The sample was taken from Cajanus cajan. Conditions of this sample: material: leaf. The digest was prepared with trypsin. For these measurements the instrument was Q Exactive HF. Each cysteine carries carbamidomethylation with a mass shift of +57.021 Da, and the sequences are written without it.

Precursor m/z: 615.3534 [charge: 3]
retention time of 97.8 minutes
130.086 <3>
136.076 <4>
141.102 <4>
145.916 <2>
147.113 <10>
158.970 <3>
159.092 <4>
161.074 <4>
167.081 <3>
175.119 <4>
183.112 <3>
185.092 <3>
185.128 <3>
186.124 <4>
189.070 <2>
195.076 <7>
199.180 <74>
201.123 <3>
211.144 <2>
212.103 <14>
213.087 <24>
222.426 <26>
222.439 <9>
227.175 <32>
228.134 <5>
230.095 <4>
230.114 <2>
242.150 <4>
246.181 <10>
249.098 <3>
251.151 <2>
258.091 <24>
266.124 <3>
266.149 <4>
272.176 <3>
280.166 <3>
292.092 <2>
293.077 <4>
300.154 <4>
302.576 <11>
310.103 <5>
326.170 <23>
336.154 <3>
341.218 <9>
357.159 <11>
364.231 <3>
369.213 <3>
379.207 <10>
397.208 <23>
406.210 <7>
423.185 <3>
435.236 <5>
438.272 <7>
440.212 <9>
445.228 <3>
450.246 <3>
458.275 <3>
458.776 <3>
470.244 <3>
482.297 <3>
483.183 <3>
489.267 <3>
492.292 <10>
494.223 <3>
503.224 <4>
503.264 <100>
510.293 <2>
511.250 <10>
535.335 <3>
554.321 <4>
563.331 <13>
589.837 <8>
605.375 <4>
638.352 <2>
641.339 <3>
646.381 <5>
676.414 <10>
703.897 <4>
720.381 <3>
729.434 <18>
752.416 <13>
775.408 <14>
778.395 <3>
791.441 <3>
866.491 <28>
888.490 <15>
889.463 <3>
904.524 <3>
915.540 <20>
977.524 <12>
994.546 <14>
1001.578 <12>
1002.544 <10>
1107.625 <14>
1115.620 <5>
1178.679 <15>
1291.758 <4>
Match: ILNPDLAIQHILPCVK
Certainty: 0.99
Also possible: none
Mods: only the fixed ones
Molecular formula: C84H142N22O22S
Calculated mass: 1843.0390 Da
Precursor mass error: -0.3 ppm
Bonds covered: 13 of 15
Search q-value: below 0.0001
Precursor neutral mass: 1843.038 Da
Order taken from the database: none
Fragment assignments:
147.11,y1
246.18,y2
406.21,y3
503.26,y4
729.43,y6
866.49,y7
994.55,y8
1107.63,y9
554.32,y9++
1178.68,y10
589.84,y10++
1291.76,y11
646.38,y11++
703.90,y12++
752.42,y13++
227.18,b2
341.22,b3
438.27,b4
1115.62,b10
130.09,y1-NH3
977.52,y8-NH3
489.27,y8-NH3++
199.18,a2
185.09,int PD-CO
185.13,int LA
211.14,int LP
212.10,int NP
213.09,int PD
228.13,int LN
230.10,int PC-CO
242.15,int IQ
251.15,int HI
258.09,int PC
266.12,int QH
300.15,int DLA
326.17,int PDL
357.16,int PCV
379.21,int IQH
397.21,int PDLA
440.21,int LNPD
450.25,int AIQH
470.24,int LPCV
492.29,int IQHI
510.29,int PDLAI
638.35,int PDLAIQ